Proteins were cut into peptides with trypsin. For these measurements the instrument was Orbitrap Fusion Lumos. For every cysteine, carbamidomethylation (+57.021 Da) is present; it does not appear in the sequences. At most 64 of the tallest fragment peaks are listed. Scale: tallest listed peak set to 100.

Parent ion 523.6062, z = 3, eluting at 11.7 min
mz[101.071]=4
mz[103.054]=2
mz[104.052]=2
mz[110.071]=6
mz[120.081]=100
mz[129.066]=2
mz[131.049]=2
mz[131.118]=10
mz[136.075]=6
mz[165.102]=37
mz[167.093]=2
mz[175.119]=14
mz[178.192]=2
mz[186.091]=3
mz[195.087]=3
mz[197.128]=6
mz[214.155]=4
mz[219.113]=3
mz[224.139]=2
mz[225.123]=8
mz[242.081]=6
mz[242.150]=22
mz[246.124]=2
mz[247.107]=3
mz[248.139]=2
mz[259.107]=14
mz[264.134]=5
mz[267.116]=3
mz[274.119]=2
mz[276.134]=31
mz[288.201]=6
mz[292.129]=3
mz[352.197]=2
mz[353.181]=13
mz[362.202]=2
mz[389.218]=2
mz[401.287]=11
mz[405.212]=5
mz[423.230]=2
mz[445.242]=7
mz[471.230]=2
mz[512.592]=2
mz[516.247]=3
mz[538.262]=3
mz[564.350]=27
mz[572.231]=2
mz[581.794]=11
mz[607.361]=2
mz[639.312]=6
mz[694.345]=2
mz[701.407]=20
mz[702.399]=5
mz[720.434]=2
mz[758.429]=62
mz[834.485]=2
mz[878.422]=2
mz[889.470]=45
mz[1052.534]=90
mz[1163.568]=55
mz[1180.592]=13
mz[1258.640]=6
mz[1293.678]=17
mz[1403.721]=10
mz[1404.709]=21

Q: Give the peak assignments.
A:
y1 +R: 175.119
y2 +I: 288.201
y3 +L: 401.287
y4 +Y: 564.350
y5 +H: 701.407
y6 +G: 758.429
y7 +M: 889.470
y7++: 445.242
y8 +Y: 1052.534
y9 +Q: 1180.592
y10 +L: 1293.678
b2 +FQ: 276.134
b3 +L: 389.218
y9-NH3: 1163.568
y11-NH3: 1404.709
b2-NH3: 259.107
a2: 248.139
internal-GH-CO: 167.093
internal-GH: 195.087
internal-QL-CO: 214.155
internal-QL: 242.150
internal-QY-CO: 264.134
internal-QY: 292.129
internal-LQY: 405.212
immonium Q: 101.071
immonium M: 104.052
immonium H: 110.071
immonium F: 120.081
immonium Y: 136.075

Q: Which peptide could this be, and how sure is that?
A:
* FQLQYMGHYLIR	99%

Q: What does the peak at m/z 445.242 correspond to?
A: m/z 445.242 is y7++: the last 7 residues (MGHYLIR), charge 2+.

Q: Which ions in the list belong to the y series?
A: y1, y2, y3, y4, y5, y6, y7, y8, y9 and y10.

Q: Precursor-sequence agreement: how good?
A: The calculated m/z is 523.6063, so the error is -0.1 ppm.

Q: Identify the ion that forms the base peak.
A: The peak at m/z 120.081 comes from immonium F, that is, the immonium ion of phenylalanine.